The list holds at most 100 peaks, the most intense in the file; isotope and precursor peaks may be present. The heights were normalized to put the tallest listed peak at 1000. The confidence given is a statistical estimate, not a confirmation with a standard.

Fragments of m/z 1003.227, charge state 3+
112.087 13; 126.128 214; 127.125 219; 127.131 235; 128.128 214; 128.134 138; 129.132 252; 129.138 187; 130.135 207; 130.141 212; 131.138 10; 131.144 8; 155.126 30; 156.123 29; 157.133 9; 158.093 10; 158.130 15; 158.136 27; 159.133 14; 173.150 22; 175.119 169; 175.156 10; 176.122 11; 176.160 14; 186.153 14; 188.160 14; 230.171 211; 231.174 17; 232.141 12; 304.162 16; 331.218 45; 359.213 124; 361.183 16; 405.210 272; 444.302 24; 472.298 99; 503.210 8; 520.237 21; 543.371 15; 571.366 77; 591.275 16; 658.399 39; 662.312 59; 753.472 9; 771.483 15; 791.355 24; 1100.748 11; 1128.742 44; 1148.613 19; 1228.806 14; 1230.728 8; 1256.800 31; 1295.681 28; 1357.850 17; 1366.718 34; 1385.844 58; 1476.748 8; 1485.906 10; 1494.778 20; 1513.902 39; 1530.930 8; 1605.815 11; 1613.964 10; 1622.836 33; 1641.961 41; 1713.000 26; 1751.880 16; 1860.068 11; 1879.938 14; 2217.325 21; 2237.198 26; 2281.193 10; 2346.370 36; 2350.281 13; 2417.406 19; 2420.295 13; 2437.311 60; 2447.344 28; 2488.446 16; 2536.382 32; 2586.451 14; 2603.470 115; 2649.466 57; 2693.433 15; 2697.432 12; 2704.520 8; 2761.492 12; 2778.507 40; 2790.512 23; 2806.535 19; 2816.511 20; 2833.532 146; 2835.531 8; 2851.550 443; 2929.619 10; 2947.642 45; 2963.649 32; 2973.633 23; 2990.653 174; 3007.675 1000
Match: [+229.1629]-ELVSLK[+229.1629]QEQQAFK[+229.1629]EAADTER, 99%
Modified residues: a TMT 6/10/11-plex tag on the N-terminus, a TMT 6/10/11-plex tag on K6 and a TMT 6/10/11-plex tag on K13; Share of listed intensity explained: 80%; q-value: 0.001; Source protein: Cytoskeleton-associated protein 4 (CKAP4, Q07065); Position in protein: 327-346; Species: Homo sapiens
Ions assigned:
| m/z | ion |
|---|---|
| 112.087 | imm(R-NH3) |
| 126.128 | reporter |
| 127.125 | reporter |
| 127.131 | reporter |
| 128.128 | reporter |
| 128.134 | reporter |
| 129.132 | reporter |
| 129.138 | reporter |
| 130.135 | reporter |
| 130.141 | reporter |
| 131.138 | reporter |
| 131.144 | reporter |
| 158.093 | y(1)-NH3 |
| 175.119 | y(1) |
| 176.122 | y(1) M+1 |
| 230.171 | intact tag |
| 231.174 | intact tag M+1 |
| 304.162 | y(2) |
| 331.218 | a(1) |
| 359.213 | b(1) |
| 405.210 | y(3) |
| 444.302 | a(2) |
| 472.298 | b(2) |
| 503.210 | y(4)-NH3 |
| 520.237 | y(4) |
| 543.371 | a(3) |
| 571.366 | b(3) |
| 591.275 | y(5) |
| 658.399 | b(4) |
| 662.312 | y(6) |
| 753.472 | b(5)-H2O |
| 771.483 | b(5) |
| 791.355 | y(7) |
| 1100.748 | a(6) |
| 1128.742 | b(6) |
| 1148.613 | y(8) |
| 1228.806 | a(7) |
| 1256.800 | b(7) |
| 1295.681 | y(9) |
| 1357.850 | a(8) |
| 1366.718 | y(10) |
| 1385.844 | b(8) |
| 1485.906 | a(9) |
| 1494.778 | y(11) |
| 1513.902 | b(9) |
| 1605.815 | y(12)-NH3 |
| 1613.964 | a(10) |
| 1622.836 | y(12) |
| 1641.961 | b(10) |
| 1713.000 | b(11) |
| 1751.880 | y(13) |
| 1860.068 | b(12) |
| 1879.938 | y(14) |
| 2217.325 | b(13) |
| 2237.198 | y(15) |
| 2346.370 | b(14) |
| 2350.281 | y(16) |
| 2417.406 | b(15) |
| 2420.295 | y(17)-NH3 |
| 2437.311 | y(17) |
| 2488.446 | b(16) |
| 2536.382 | y(18) |
| 2586.451 | b(17)-NH3 |
| 2603.470 | b(17) |
| 2649.466 | y(19) |
| 2704.520 | b(18) |
| 2816.511 | b(19)-NH3 |
| 3007.675 | prec |

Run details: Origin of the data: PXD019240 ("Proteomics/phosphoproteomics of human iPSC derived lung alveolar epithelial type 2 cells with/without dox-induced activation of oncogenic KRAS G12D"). Source organism: Homo sapiens. The digesting enzyme was trypsin. Spectrometer: Q Exactive HF-X. Fragments with a clear isotope pattern were recalculated as singly charged ions.